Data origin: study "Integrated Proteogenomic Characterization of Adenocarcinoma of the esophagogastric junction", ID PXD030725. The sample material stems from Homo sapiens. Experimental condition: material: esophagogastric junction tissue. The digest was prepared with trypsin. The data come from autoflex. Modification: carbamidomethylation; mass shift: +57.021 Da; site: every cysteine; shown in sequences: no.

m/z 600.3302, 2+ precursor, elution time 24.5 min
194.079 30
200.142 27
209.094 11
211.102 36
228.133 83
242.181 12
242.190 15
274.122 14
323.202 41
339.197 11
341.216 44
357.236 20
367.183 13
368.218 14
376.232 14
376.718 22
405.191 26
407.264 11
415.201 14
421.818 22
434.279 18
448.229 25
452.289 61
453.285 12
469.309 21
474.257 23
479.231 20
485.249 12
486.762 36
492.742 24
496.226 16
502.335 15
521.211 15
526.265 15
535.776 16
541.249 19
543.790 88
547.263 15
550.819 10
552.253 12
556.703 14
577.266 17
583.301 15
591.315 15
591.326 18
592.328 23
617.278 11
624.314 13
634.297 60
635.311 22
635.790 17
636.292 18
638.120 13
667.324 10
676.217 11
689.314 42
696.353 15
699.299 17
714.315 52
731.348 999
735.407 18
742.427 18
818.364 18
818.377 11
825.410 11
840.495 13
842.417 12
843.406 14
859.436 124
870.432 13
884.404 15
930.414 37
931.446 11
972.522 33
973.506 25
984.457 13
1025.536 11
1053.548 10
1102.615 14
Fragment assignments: 731.348 = y6; 859.436 = y7; 543.790 = y9^2; 228.133 = b2; 452.289 = b4-17; 634.297 = y5; 714.315 = y6-17; 341.216 = b3; 323.202 = b3-18; 486.762 = y8^2; 211.102 = b2-17; 972.522 = y8; 200.142 = a2; 448.229 = y3; 376.718 = b7^2; 469.309 = b4; 591.326 = prec-18^2; 735.407 = b7-17; 577.266 = y4; 274.122 = CL internal; 842.417 = y7-17; 1025.536 = b9; 617.278 = y5-17
Candidates:
#1 LNLKPGECLR (prob. 99%)
Mods: only the fixed ones
Chemical formula: C51H90N16O15S
Intensity explained: 67%
Bond coverage: 8 of 9
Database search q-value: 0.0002
Taxon: Homo sapiens
Termini: one end was not made by the enzyme
Residues whose order the peaks leave open: C8-L9